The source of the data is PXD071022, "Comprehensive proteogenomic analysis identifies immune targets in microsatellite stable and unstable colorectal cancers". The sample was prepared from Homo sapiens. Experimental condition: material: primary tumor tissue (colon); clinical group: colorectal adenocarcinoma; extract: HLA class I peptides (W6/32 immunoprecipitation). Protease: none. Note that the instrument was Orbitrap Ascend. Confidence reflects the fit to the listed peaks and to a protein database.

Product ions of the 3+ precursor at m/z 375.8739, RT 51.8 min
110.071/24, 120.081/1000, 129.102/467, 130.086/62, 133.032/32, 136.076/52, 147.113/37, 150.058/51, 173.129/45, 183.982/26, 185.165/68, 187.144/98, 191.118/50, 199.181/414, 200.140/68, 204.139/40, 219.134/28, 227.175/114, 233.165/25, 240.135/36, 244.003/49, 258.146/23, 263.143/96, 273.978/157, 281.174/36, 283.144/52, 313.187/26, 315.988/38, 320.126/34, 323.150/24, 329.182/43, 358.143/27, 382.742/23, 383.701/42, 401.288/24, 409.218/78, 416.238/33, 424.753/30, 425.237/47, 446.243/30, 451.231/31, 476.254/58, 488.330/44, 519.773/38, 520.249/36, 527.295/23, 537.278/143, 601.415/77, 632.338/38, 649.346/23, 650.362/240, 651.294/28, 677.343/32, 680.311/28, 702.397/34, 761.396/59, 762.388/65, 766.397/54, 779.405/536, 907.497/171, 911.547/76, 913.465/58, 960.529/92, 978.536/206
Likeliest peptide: FAKELQRSF - 99%
Modifications: none | Monoisotopic mass: 1124.5978 Da | Mass error: +1.8 ppm | Bonds covered: 7 of 8 | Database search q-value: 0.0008 | Source protein: Caprin-1 (CAPRIN1, Q14444) | Residues: 108-116 | Species: Homo sapiens | Neutral mass: 1124.600 Da | Order taken from the database: R7-S8
Identified fragments:
110.071/24 none, 120.081/1000 immonium F, 129.102/467 none, 130.086/62 none, 133.032/32 none, 136.076/52 none, 147.113/37 none, 150.058/51 none, 173.129/45 none, 183.982/26 none, 185.165/68 none, 187.144/98 none, 191.118/50 a2, 199.181/414 none, 200.140/68 int AK, 204.139/40 none, 219.134/28 none, 227.175/114 none, 233.165/25 none, 240.135/36 int KE-H2O, 244.003/49 none, 258.146/23 int KE, 263.143/96 none, 273.978/157 none, 281.174/36 none, 283.144/52 none, 313.187/26 none, 315.988/38 none, 320.126/34 none, 323.150/24 none, 329.182/43 int AKE, 358.143/27 none, 382.742/23 none, 383.701/42 none, 401.288/24 none, 409.218/78 y3, 416.238/33 none, 424.753/30 none, 425.237/47 none, 446.243/30 none, 451.231/31 none, 476.254/58 b4, 488.330/44 none, 519.773/38 none, 520.249/36 y4-NH3, 527.295/23 int ELQR, 537.278/143 y4, 601.415/77 none, 632.338/38 none, 649.346/23 none, 650.362/240 y5, 651.294/28 none, 677.343/32 none, 680.311/28 none, 702.397/34 none, 761.396/59 y6-H2O, 762.388/65 none, 766.397/54 none, 779.405/536 y6, 907.497/171 y7, 911.547/76 none, 913.465/58 none, 960.529/92 b8, 978.536/206 y8